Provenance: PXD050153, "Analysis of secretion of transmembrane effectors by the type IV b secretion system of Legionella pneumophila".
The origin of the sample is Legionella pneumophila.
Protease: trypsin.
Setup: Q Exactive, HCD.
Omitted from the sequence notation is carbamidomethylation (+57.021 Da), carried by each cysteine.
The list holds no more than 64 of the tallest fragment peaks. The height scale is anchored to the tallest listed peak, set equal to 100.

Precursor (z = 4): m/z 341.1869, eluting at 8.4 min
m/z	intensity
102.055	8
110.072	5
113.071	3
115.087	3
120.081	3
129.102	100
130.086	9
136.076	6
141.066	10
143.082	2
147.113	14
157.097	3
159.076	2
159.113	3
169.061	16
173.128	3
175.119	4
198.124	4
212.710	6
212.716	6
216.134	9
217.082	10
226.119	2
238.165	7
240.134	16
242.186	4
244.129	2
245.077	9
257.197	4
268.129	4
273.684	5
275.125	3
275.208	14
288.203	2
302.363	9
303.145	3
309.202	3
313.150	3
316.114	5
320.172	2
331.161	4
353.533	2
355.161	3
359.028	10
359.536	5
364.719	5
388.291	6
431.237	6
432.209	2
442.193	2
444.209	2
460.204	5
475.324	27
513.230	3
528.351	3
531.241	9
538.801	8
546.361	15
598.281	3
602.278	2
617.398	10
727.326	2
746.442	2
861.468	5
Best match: EGVSKDEAASIKK
How sure: 0.99
Elemental formula: C57H100N16O22
Calculated mass: 1360.7198 Da
Precursor error: -1.0 ppm
Intensity explained: 66%
Backbone bonds with an ion: 9 of 12
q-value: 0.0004
Order taken from the database: E1-V3, S4-K5
Peak labels:
| m/z | ion |
|---|---|
| 147.113 | y1 |
| 275.208 | y2 |
| 388.291 | y3 |
| 475.324 | y4 |
| 238.165 | y4++ |
| 159.113 | y4+++ |
| 546.361 | y5 |
| 273.684 | y5++ |
| 617.398 | y6 |
| 309.202 | y6++ |
| 746.442 | y7 |
| 861.468 | y8 |
| 431.237 | y8++ |
| 538.801 | y10++ |
| 359.536 | y10+++ |
| 444.209 | b9++ |
| 129.102 | y1-H2O |
| 130.086 | y1-NH3 |
| 257.197 | y2-H2O |
| 528.351 | y5-H2O |
| 364.719 | y7-H2O++ |
| 169.061 | b2-H2O |
| 268.129 | b3-H2O |
| 355.161 | b4-H2O |
| 598.281 | b6-H2O |
| 727.326 | b7-H2O |
| 102.055 | a1 |
| 159.076 | a2 |
| 226.119 | internal GVS-H2O |
| 244.129 | internal GVS |
| 313.150 | internal SKD-H2O |
| 316.114 | internal DEA |
| 331.161 | internal SKD |
| 460.204 | internal SKDE |